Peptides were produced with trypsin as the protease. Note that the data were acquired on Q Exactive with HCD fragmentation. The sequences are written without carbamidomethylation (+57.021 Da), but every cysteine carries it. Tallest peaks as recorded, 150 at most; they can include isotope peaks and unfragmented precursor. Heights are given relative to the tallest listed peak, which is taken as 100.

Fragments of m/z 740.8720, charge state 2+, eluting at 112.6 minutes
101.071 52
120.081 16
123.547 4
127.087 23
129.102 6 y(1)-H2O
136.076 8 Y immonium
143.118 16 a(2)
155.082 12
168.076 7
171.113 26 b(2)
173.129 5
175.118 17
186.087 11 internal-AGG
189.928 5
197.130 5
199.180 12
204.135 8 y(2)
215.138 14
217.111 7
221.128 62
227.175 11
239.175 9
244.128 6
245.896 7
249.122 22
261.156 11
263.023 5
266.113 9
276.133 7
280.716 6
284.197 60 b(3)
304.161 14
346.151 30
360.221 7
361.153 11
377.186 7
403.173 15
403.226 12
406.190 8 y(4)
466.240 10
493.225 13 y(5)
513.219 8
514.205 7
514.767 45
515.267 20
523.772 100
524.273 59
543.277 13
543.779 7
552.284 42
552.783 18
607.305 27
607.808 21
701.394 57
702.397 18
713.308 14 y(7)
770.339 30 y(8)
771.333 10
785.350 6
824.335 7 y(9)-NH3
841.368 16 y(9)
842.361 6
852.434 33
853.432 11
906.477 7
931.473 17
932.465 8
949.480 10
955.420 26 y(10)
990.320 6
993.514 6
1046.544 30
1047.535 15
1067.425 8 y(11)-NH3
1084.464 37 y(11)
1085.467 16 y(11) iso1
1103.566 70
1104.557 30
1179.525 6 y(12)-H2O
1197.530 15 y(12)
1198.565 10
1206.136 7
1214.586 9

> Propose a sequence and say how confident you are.
GLLIENAGGYSSDGK
Reliability: 99%

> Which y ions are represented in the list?
y2, y4, y5, y7, y8, y9, y10, y11 and y12.

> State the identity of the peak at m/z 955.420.
Peak at m/z 955.420, assigned y(10): the last 10 residues (NAGGYSSDGK), charge 1+.

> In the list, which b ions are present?
b2 and b3.